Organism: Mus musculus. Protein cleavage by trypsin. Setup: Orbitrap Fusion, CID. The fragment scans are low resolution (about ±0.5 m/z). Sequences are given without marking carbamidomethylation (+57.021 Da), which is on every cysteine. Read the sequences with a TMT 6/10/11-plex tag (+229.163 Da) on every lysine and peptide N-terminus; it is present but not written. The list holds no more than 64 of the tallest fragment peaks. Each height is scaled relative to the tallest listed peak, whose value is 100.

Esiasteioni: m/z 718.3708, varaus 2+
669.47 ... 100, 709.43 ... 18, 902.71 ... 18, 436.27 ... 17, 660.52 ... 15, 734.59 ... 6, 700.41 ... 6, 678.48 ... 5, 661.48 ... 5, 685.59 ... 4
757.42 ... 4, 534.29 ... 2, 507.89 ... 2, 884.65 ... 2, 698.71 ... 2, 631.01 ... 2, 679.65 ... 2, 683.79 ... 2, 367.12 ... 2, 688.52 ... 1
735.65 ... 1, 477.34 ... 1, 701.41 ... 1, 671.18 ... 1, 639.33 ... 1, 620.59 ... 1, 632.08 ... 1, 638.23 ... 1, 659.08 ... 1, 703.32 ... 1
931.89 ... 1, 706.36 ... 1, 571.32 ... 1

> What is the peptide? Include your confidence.
- HS[Phospho]PGSPSTK (near certain, 98%)

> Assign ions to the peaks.
436.27 = b2-H3PO4 | 534.29 = b2 | 669.47 = p-H3PO4^2+ | 709.43 = p-H2O^2+ | 757.42 = b5-H2O | 884.65 = y7-H2O | 902.71 = y7

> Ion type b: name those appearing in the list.
b2.

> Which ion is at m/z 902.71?
What appears at m/z 902.71 is y7, namely the last 7 residues (PGSPSTK), charge 1+.

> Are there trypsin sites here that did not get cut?
Count: 0.